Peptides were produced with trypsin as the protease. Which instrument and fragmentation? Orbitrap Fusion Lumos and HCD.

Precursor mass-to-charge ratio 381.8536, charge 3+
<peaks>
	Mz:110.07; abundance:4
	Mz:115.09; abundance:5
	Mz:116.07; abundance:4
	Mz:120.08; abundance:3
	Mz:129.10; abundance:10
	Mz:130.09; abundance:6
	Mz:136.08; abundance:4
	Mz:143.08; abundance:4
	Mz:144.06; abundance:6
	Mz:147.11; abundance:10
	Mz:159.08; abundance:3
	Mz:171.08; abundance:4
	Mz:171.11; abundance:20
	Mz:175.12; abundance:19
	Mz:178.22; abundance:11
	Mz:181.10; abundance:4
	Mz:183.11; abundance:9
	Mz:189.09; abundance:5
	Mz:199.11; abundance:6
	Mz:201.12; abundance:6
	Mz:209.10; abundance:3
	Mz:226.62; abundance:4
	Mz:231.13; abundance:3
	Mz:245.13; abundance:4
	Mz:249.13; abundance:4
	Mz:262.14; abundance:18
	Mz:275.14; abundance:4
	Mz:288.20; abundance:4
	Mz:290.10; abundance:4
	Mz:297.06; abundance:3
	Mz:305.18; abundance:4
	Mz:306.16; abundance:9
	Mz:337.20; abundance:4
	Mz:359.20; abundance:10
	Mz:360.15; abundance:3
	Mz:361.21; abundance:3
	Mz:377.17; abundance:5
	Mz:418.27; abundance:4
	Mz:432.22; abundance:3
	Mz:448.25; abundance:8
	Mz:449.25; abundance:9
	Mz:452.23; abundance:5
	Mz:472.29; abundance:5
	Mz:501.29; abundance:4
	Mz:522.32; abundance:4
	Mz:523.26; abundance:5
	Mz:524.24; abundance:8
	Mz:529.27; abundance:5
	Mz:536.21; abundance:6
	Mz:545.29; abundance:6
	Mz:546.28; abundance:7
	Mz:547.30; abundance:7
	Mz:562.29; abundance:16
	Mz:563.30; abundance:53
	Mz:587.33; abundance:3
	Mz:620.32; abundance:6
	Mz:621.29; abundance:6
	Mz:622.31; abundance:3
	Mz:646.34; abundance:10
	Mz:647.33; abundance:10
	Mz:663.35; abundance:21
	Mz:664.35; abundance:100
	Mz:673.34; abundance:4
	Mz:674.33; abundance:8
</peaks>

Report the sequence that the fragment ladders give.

The 3+ precursor ion, m/z 381.8536, has neutral mass 1142.539 Da.

y ladder (C-terminus first), start = water + proton (19.018):
y1 147.11: +128.09 = K
y2 262.14: +115.03 = D
y3 377.17: +115.03 = D
y4 524.24: +147.07 = F
y5 621.29: +97.05 = P
MH+ minus the last y ion: 522.26 = a gap that this step does not resolve

Take a proton (1.007) as the start and read the b series from the N-terminus:
b? 337.20: +336.19 = a gap that this step does not resolve
b? 452.23: +115.03 = D
b? 523.26: +71.03 = A
b? 620.32: +97.06 = P

The steps fix <336.19>DAPFDDK, where a mass stands for residues that they leave open.

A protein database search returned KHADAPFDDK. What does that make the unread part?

The gap of 336.19 is KHA, calculated 336.191.
Its calculated mass is 1142.536 Da, and the precursor gives 1142.539.

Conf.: 0.99
Assignments:
mz,ion
147.11,y1
262.14,y2
377.17,y3
189.09,y3(2+)
524.24,y4
621.29,y5
337.20,b3
452.23,b4
226.62,b4(2+)
523.26,b5
620.32,b6
129.10,y1-18
130.09,y1-17
249.13,b2-17
110.07,imm(H)
120.08,imm(F)